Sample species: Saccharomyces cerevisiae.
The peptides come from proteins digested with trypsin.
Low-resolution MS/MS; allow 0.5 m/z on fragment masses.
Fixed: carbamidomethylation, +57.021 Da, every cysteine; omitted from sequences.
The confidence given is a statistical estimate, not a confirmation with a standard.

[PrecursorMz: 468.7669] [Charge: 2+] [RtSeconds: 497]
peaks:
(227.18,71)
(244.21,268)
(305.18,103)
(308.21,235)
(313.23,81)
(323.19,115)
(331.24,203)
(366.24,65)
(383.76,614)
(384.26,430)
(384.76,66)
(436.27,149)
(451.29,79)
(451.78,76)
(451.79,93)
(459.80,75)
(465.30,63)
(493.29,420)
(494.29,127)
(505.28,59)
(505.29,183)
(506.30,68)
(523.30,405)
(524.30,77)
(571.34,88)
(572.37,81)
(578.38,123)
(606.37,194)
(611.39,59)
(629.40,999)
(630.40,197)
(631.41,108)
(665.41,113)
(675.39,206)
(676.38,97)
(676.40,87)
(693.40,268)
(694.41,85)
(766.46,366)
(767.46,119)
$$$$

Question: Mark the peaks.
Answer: 227.18 y(2)-NH3, 244.21 y(2), 308.21 b(3), 313.23 y(3)-H2O, 331.24 y(3), 383.76 y(7)++, 459.80 precursor-H2O++, 465.30 a(5), 493.29 b(5), 494.29 b(5) isotope, 572.37 y(5), 578.38 a(6), 606.37 b(6), 611.39 y(6)-H2O, 629.40 y(6), 630.40 y(6) isotope, 665.41 a(7), 675.39 b(7)-H2O, 693.40 b(7), 694.41 b(7) isotope, 766.46 y(7), 767.46 y(7) isotope

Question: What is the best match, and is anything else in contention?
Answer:
  GLHGQLSPK 99%

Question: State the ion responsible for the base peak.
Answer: The signal at m/z 629.40 is annotated y(6): the last 6 residues (GQLSPK), charge 1+.